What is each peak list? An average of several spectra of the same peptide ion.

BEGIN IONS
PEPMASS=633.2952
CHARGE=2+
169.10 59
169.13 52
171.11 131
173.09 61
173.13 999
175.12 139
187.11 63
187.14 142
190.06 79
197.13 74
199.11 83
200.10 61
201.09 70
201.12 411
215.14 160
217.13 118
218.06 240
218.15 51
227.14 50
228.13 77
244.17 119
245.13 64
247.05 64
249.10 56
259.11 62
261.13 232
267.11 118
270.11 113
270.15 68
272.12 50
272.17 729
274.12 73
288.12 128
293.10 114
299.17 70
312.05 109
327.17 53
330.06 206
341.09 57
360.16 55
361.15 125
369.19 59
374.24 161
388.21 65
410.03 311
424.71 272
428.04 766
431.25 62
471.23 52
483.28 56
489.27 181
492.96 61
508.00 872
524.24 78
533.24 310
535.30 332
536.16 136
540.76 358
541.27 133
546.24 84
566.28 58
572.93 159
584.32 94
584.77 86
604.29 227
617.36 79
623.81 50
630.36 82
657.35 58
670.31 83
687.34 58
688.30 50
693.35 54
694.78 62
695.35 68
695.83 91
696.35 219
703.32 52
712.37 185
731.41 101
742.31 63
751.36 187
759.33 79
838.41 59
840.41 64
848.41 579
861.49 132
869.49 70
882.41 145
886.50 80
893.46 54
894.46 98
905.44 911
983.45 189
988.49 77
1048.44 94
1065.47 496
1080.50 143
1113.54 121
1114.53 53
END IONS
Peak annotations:
| m/z | ion |
|---|---|
| 374.24 | y3 +NIK |
| 489.27 | y4 +D |
| 604.29 | y5 +D |
| 751.36 | y6 +F |
| 848.41 | y7 +P |
| 424.71 | y7^2+ |
| 905.44 | y8 +G |
| 1065.47 | y9 +C[+57.0215] |
| 533.24 | y9^2+ |
| 201.12 | b2 +SL |
| 361.15 | b3 +C[+57.0215] |
| 1048.44 | y9-NH3 |
| 524.24 | y9-H2O^2+ |
| 173.13 | a2 |
| 360.16 | internal PFD |
Suggested sequence: SLC[+57.0215]GPFDDNIK (confidence 0.99)
Calculated monoisotopic mass: 1264.5758 Da
Backbone bonds with an ion: 7 of 10
Organism: Escherichia coli
Stretches of unproven order: S1-L2, N9-K11

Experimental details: The material is from Escherichia coli. Ions fragmented via HCD.